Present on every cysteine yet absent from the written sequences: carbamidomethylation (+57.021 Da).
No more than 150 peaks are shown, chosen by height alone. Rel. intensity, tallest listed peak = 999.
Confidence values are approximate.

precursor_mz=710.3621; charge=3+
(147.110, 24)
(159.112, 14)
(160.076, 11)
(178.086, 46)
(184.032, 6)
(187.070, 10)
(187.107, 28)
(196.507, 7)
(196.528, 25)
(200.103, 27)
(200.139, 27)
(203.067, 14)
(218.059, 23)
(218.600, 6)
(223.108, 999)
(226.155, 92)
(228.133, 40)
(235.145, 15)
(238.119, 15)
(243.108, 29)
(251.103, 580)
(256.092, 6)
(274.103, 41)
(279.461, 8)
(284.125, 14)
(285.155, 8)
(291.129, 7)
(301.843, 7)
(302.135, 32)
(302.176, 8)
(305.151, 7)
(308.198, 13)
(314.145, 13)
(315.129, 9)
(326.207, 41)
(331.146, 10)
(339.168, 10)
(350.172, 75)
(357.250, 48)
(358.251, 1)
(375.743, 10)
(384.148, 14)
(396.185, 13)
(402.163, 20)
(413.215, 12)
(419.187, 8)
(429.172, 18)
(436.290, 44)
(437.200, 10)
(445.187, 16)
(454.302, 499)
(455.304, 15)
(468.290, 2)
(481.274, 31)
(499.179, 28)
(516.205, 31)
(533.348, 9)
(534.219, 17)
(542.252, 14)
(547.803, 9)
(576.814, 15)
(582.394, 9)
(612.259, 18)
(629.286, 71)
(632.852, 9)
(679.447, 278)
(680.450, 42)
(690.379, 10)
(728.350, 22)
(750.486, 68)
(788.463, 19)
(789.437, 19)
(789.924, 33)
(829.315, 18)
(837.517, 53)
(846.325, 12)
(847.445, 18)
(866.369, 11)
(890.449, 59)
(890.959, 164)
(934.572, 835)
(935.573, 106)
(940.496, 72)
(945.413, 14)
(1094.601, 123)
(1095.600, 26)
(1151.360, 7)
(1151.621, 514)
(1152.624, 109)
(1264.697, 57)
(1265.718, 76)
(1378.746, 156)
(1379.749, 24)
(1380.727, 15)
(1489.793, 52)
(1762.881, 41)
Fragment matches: {"147.110": "y1", "357.250": "y3", "454.302": "y4", "582.394": "y5", "679.447": "y6", "750.486": "y7", "375.743": "y7++", "837.517": "y8", "934.572": "y9", "1094.601": "y10", "547.803": "y10++", "1151.621": "y11", "1264.697": "y12", "632.852": "y12++", "1378.746": "y13", "789.437": "y15++", "890.449": "y17++", "251.103": "b2", "350.172": "b3", "437.200": "b4", "436.290": "y4-H2O", "1489.793": "y14-NH3", "1762.881": "y17-NH3", "419.187": "b4-H2O", "534.219": "b5-H2O", "223.108": "a2", "159.112": "internal VS-CO", "187.070": "internal DA", "187.107": "internal VS", "200.103": "internal AQ", "200.139": "internal NL-CO", "203.067": "internal SD", "218.059": "internal GC", "226.155": "internal PK", "228.133": "internal NL", "243.108": "internal QN", "256.092": "internal SDA-H2O", "274.103": "internal SDA", "284.125": "internal VSD-H2O", "285.155": "internal NLG", "302.135": "internal VSD", "308.198": "internal PPI", "314.145": "internal AQN", "315.129": "internal DAQ", "331.146": "internal LGC", "402.163": "internal SDAQ", "413.215": "internal QNLG", "429.172": "internal DAQN", "445.187": "internal NLGC", "481.274": "internal PSAPK", "358.251": "y3 13C", "455.304": "y4 13C", "680.450": "y6 13C", "935.573": "y9 13C", "1095.600": "y10 13C", "1152.624": "y11 13C", "1379.749": "y13 13C"}
Best match: SYVSDAQNLGCPSAPKPPIK (almost certain, 99%)
Formula: C93H149N25O30S
Bond coverage: 16 of 19
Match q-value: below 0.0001
Protein's organism: Sordaria macrospora

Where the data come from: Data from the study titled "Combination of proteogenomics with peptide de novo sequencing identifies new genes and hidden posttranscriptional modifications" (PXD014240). In terms of species, the sample is from Sordaria macrospora. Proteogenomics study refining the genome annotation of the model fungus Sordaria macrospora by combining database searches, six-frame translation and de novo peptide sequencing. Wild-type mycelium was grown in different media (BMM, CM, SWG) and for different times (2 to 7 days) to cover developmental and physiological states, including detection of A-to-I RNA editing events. The sample: strain: R19027 (wild type); genotype: wild type; genome: PRJNA391581; material: mycelium; time: 7 days; medium: BMM liquid medium; method: trypsin digestion, pH 8. Digestion: trypsin.